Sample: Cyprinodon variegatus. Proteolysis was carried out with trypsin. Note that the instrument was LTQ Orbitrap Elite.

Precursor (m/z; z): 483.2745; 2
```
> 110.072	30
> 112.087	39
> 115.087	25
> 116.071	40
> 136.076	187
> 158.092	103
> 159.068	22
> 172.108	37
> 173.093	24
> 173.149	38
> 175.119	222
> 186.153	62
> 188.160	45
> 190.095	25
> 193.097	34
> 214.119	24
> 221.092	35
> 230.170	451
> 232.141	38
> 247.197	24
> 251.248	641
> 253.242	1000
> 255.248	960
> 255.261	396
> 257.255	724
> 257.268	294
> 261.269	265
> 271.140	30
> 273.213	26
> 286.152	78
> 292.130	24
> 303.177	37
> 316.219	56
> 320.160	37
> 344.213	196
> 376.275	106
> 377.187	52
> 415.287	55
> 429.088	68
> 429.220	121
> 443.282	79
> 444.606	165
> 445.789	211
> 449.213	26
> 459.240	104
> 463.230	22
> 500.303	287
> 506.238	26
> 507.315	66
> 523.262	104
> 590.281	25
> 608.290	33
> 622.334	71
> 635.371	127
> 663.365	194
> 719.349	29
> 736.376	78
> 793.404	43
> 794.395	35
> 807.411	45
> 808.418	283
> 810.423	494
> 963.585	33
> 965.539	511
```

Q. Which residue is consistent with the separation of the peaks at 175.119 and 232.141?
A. Gap 57.022: glycine (G), residue mass 57.021.

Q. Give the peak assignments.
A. y1 175.119 | y2 232.141 | y3 303.177 | y5 523.262 | y6 622.334 | b1 344.213 | b2 443.282 | b3 500.303 | b4 663.365 | y1-NH3 158.092 | y3-NH3 286.152 | y4-NH3 449.213 | y5-NH3 506.238 | a1 316.219 | a2 415.287 | a4 635.371 | precursor 965.539 | Imm-R-NH3 112.087 | Imm-Y 136.076 | tag ion 230.170

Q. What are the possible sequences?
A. (+229.16)-NVGYAGR
Chance of being right: 0.99
Could also be: -

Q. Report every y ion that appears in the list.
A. y1, y2, y3, y5 and y6.

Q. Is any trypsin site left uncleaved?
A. Missed cleavages: none.